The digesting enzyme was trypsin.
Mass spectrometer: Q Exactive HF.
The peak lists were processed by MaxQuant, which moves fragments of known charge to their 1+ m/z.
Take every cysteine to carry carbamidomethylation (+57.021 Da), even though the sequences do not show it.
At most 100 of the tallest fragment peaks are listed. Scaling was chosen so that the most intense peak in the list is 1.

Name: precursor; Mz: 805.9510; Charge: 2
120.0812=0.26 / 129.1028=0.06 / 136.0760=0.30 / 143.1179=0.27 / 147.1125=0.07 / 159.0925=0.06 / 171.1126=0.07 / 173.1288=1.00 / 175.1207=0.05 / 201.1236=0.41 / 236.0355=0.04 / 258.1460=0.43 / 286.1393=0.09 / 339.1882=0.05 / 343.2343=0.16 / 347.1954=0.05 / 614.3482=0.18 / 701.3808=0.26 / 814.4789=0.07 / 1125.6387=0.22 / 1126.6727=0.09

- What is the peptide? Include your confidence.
  TVGIDPTLISPAVAEK (99%)

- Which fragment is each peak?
  a2 at 173.13, b3 at 258.15, b2 at 201.12, int. GI-CO at 143.12, y7 at 701.38, y11 at 1125.64, y6 at 614.35, int. GID at 286.14, y8 at 814.48, y1 at 147.11, int. GI at 171.11, y1-H2O at 129.10, y3 at 347.20

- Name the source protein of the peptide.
  Probable Xaa-Pro aminopeptidase P (SMACR_08089, A0A8S8ZKU6), residues 181 to 196.